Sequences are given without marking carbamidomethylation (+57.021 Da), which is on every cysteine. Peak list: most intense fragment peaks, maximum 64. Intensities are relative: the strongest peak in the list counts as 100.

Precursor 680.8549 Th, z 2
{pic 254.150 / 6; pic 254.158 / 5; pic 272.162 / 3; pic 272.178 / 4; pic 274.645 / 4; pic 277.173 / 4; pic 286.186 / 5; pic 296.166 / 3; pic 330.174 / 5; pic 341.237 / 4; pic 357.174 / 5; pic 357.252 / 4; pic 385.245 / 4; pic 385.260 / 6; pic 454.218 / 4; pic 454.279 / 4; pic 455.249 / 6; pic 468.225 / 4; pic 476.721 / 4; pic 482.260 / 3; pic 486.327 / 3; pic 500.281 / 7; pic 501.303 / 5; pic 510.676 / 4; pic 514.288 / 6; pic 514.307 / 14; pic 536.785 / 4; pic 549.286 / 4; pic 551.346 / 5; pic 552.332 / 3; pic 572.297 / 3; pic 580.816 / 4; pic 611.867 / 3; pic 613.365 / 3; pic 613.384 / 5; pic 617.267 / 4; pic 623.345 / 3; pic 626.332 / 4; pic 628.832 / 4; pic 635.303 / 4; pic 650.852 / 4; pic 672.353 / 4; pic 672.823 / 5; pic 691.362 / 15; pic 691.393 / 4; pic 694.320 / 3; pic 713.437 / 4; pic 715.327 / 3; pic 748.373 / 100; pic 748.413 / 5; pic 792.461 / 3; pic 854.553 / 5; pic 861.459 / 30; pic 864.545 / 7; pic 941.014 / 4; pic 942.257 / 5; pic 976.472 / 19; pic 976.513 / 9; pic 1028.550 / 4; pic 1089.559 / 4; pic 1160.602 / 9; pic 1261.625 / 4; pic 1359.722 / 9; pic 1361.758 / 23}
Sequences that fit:
  VTAIDLGGSGVDTR | strong, 90%
Modifications: none; Formula: C56H97N17O22; Theoretical neutral mass: 1359.6994 Da; Backbone bonds with an ion: 6 of 13; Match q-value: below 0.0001; Residues the ladder does not order: G7-R14
Peak labels:
254.150 → b3-H2O
272.162 → b3
357.252 → a4
385.245 → b4
482.260 → b5-H2O
500.281 → b5
572.297 → y12-NH3^2
613.365 → b6
672.353 → prec-NH3^2
748.373 → y8
861.459 → y9
976.472 → y10
1089.559 → y11
1160.602 → y12
1261.625 → y13

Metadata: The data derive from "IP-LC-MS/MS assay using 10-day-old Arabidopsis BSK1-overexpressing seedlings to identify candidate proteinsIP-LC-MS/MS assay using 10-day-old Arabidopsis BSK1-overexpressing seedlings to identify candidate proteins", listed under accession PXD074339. The material is from Arabidopsis thaliana. Sample conditions: material: seedlings; time: 10 days; extract: anti-GFP immunoprecipitation. enzyme=trypsin. MS/MS on timsTOF Pro, fragmentation by CID.